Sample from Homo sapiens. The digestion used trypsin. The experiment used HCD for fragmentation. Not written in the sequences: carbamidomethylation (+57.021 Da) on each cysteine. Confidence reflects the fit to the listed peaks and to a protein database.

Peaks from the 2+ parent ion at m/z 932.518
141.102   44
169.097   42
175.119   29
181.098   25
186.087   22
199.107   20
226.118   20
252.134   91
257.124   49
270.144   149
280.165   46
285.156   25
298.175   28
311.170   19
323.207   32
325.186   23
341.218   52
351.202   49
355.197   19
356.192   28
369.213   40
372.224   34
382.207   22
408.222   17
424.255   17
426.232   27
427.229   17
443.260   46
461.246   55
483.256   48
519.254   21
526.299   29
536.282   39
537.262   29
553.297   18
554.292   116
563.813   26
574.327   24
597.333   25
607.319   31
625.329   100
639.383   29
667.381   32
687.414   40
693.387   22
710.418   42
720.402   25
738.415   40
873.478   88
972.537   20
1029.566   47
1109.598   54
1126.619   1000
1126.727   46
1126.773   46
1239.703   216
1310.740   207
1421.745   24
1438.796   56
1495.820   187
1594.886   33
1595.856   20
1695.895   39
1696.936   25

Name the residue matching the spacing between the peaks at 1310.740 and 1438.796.
A gap of 128.056 fits glutamine (Q), residue mass 128.059.

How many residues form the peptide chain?
19 residues in total.

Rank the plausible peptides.
APTVGQALPGVGELLGTQR
Confidence: 0.99

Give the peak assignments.
175.12 [y1], 461.25 [y4], 574.33 [y5], 687.41 [y6], 873.48 [y8], 972.54 [y9], 1029.57 [y10], 1126.62 [y11], 563.81 [y11 2+], 1239.70 [y12], 1310.74 [y13], 1438.80 [y14], 1495.82 [y15], 1594.89 [y16], 169.10 [b2], 270.14 [b3], 369.21 [b4], 426.23 [b5], 554.29 [b6], 625.33 [b7], 738.42 [b8], 1109.60 [y11-NH3], 252.13 [b3-H2O], 351.20 [b4-H2O], 408.22 [b5-H2O], 536.28 [b6-H2O], 537.26 [b6-NH3], 607.32 [b7-H2O], 720.40 [b8-H2O], 141.10 [a2], 341.22 [a4], 526.30 [a6], 597.33 [a7], 710.42 [a8], 181.10 [int. PT-H2O], 186.09 [int. GQ], 199.11 [int. PT], 257.12 [int. GQA], 280.17 [int. PTV-H2O], 285.16 [int. VGQ], 298.18 [int. PTV], 311.17 [int. PGVG], 355.20 [int. PTVG], 356.19 [int. VGQA], 483.26 [int. PTVGQ], 553.30 [int. PGVGEL]

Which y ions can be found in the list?
y1, y4, y5, y6, y8, y9, y10, y11, y12, y13, y14, y15 and y16.

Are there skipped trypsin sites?
Missed sites: 0.

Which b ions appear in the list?
b2, b3, b4, b5, b6, b7 and b8.